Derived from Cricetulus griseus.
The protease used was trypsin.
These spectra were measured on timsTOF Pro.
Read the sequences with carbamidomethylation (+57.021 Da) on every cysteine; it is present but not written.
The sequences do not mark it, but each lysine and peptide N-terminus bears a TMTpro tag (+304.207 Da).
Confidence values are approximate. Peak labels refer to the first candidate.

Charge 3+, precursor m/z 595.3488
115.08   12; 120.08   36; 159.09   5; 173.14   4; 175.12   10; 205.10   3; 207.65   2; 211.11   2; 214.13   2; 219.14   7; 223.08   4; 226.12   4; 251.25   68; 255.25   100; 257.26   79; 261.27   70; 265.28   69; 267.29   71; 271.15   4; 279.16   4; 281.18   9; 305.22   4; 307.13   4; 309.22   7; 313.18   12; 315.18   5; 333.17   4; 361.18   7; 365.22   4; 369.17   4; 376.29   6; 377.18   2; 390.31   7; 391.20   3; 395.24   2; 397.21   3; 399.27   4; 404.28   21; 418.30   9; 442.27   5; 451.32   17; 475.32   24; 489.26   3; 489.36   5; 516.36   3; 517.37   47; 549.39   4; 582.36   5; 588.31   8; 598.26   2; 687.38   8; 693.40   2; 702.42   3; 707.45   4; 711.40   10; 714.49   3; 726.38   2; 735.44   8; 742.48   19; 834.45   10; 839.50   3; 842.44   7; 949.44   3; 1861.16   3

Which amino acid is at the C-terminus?
Lysine (K)

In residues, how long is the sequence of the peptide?
Its length is 10 residues.

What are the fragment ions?
y1 = 451.32; y2 = 582.36; y3 = 711.40; y4 = 842.44; b1 = 404.28; b2 = 517.37; b4 = 742.48; a1 = 376.29; a4 = 714.49

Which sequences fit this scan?
VIPQVTMEMK
Posterior probability: 0.99